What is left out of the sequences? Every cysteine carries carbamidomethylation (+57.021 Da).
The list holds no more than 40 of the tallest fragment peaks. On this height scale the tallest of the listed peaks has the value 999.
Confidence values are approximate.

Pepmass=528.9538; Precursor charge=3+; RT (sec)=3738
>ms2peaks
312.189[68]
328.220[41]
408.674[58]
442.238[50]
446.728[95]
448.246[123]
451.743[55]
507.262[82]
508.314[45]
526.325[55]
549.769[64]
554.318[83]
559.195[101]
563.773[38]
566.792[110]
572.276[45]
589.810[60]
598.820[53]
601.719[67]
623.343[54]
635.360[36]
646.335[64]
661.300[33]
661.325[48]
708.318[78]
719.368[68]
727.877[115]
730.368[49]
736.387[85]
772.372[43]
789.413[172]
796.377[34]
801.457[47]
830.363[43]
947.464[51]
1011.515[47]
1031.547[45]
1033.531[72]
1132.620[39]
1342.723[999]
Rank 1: IEPITEIKEENAAK, probability 99%
Molecular formula: C69H117N17O25; Precursor error: -0.7 ppm; Bond coverage: 8 of 13; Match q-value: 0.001; Protein match: Uncharacterized protein (SAMN05444388_102164, A0A1M5ILU5); Residues: 101-114; Organism: Flavobacterium johnsoniae; Cleavage: one end was not made by the enzyme; Order not fixed by the main ion series: E9-K14
Annotation: 312.189 (a3), 448.246 (y12^3), 451.743 (y8^2), 507.262 (y9-H2O^2), 526.325 (a5), 554.318 (b5), 566.792 (y10^2), 623.343 (y11^2), 661.325 (y6), 727.877 (y13-NH3^2), 736.387 (y13^2), 772.372 (y7-NH3), 789.413 (y7), 1031.547 (y9), 1342.723 (y12)

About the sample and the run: Organism(s): Flavobacterium johnsoniae. Conditions of this sample: medium: CYE medium. The protease used was trypsin. Instrument: timsTOF Pro.